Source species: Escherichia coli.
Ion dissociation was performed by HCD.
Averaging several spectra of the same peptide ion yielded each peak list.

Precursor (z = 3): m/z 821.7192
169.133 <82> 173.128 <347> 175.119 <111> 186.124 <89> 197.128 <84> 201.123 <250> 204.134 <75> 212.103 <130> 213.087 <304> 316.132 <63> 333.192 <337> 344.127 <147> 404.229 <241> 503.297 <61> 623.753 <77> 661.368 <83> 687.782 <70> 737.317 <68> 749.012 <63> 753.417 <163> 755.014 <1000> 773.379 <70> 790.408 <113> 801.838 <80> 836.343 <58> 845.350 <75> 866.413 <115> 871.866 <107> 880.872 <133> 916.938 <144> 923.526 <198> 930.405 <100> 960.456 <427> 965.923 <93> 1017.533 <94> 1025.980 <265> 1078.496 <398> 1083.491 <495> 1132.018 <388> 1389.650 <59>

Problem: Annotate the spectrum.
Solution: y2+ (333.192), y3+ (404.229), y4+ (503.297), y6+ (661.368), y7+ (790.408), y9+ (1017.533), y12+ (1389.650), y13++ (773.379), y14++ (866.413), y15++ (916.938), y16++ (960.456), y17++ (1025.980), y18++ (1083.491), y19++ (1132.018), y19+++ (755.014), b2+ (201.123), a2+ (173.128), internal PN[Deamidated] (213.087), internal PN[Deamidated]M (344.127)

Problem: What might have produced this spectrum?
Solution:
#1 VTPN[Deamidated]MSTWRPC[Carbamidomethyl]DQVESAVAWK (very high, 99%)